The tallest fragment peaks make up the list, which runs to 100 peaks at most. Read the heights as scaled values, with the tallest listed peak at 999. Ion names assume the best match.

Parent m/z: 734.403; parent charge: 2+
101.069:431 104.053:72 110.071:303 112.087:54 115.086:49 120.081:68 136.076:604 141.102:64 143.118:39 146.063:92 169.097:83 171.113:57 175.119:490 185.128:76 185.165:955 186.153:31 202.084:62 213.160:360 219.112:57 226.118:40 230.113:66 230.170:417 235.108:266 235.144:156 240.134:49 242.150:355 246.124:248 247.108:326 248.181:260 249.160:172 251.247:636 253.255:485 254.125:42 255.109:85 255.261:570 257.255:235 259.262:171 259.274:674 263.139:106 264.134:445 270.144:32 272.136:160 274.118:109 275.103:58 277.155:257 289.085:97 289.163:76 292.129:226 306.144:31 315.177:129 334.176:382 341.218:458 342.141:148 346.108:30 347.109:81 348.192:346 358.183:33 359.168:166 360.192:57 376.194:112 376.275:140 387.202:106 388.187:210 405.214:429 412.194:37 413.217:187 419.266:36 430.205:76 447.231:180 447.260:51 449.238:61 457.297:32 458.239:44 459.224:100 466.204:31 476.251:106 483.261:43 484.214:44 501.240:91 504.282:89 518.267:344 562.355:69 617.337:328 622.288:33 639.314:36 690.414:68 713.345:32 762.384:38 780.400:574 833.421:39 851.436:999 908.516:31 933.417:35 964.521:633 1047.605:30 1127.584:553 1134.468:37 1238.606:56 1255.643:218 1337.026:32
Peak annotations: 175.119 y1+, 289.163 y2+, 376.194 y3+, 447.231 y4+, 518.267 y5+, 617.337 y6+, 780.400 y7+, 851.436 y8+, 964.521 y9+, 1127.584 y10+, 1255.643 y11+, 213.160 b2+, 341.218 b3+, 504.282 b4+, 272.136 y2-NH3+, 358.183 y3-H2O+, 359.168 y3-NH3+, 430.205 y4-NH3+, 501.240 y5-NH3+, 762.384 y7-H2O+, 833.421 y8-H2O+, 1238.606 y11-NH3+, 185.165 a2+, 143.118 int(VA-CO), 171.113 int(VA), 185.128 int(LA), 202.084 int(SN), 230.113 int(AAS), 235.108 int(AY), 235.144 int(YV-CO), 242.150 int(IQ), 249.160 int(YL-CO), 263.139 int(YV), 264.134 int(QY-CO), 277.155 int(YL), 292.129 int(QY), 334.176 int(AYV), 348.192 int(YLA), 405.214 int(IQY), 447.260 int(LAYV), 476.251 int(QYLA), 112.087 immonium R-NH3, 136.076 immonium Y
Matches:
* VIQYLAYVAASNR [very high]
Modified residues: none
Chemical formula: C67H106N18O19
Calculated mass: 1466.7882 Da
Cleavages seen: 11 of 12
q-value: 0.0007
Species: Mytilus galloprovincialis
Precursor neutral mass: 1466.791 Da

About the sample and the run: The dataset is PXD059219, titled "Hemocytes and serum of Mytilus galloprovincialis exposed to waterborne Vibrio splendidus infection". In terms of species, the sample is from Mytilus galloprovincialis. Hemolymph pools centrifuged into hemocytes and serum; urea/thiourea/CHAPS lysis, acetone precipitation, TCEP/IAA, trypsin digestion; TMT-10plex labelling (5 control, 5 infected), high-pH reversed-phase fractionation into 8 fractions; nanoLC-MS/MS on LTQ-Orbitrap Elite. Recorded for this sample: run type: fraction series; material: hemocytes; tmt mix: 5 control and 5 Vibrio splendidus infected pools; fraction: high pH fraction 6. Protein digestion was performed with trypsin. Spectra were acquired on LTQ Orbitrap Elite.